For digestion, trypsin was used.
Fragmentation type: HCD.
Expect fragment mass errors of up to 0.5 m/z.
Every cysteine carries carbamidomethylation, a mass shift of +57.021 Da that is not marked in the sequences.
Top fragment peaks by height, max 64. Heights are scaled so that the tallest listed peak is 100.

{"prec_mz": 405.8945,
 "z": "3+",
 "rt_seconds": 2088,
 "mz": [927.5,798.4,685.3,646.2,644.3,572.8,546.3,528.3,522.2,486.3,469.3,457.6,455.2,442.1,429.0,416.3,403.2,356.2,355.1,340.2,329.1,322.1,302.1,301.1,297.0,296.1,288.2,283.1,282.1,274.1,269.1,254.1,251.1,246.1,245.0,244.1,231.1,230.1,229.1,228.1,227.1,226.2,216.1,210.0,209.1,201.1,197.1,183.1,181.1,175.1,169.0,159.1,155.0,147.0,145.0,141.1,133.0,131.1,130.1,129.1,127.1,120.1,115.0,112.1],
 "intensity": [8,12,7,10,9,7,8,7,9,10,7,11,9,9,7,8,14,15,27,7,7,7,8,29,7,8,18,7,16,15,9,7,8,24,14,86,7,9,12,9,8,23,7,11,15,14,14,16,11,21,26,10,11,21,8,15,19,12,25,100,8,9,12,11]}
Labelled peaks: 175.1 = y1+, 145.0 = y2++, 646.2 = y5+, 201.1 = b2+, 442.1 = b4+, 685.3 = b6+, 798.4 = b7+, 927.5 = b8+, 183.1 = b2-H2O+
Sequence: LSLQKDLENR, likely; or EKASVVNAELR, unlikely